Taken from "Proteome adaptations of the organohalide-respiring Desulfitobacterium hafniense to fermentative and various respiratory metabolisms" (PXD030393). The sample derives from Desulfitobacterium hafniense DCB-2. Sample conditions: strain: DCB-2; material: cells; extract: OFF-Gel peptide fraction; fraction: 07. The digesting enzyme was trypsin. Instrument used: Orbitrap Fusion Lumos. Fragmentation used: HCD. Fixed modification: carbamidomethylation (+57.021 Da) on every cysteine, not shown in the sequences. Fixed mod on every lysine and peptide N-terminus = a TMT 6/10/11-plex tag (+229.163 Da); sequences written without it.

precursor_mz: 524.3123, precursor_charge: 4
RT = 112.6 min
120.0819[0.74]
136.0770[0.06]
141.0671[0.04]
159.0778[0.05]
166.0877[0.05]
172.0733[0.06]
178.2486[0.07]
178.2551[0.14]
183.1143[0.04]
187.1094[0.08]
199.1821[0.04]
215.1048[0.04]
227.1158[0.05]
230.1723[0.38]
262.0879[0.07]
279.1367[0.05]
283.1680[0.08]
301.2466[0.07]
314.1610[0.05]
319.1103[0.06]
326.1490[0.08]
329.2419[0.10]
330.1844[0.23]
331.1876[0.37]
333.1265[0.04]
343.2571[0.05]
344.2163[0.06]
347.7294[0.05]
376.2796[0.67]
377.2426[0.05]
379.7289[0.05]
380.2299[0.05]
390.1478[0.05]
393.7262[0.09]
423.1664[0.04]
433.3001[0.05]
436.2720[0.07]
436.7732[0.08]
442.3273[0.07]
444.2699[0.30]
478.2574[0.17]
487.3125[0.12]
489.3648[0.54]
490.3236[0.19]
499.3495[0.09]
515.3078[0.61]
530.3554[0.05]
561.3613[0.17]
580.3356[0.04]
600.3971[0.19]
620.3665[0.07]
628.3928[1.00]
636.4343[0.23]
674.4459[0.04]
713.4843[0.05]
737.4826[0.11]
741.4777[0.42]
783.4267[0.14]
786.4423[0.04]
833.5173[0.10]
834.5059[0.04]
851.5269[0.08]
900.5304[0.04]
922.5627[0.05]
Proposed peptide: VDALIIGGGM(+15.99)ANTFLK - 99%
Modified residues: oxidation on M10; Chemical formula: C89[13C]8H162N20[15N]2O26S; Error: +11.5 ppm; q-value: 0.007; Protein's organism: Desulfitobacterium hafniense
Assignments: 120.0819 is imm F | 172.0733 is internal-GGG | 230.1723 is intact tag | 262.0879 is internal-GGM(+15.99) | 301.2466 is a1 | 319.1103 is internal-GGGM(+15.99) | 329.2419 is b1 | 333.1265 is internal-M(+15.99)AN | 376.2796 is y1 | 390.1478 is internal-GM(+15.99)AN | 444.2699 is b2 | 487.3125 is a3 | 489.3648 is y2 | 515.3078 is b3 | 600.3971 is a4 | 628.3928 is b4 | 636.4343 is y3 | 713.4843 is a5 | 737.4826 is y4 | 741.4777 is b5 | 833.5173 is y5-18 | 834.5059 is y5-17 | 851.5269 is y5 | 922.5627 is y6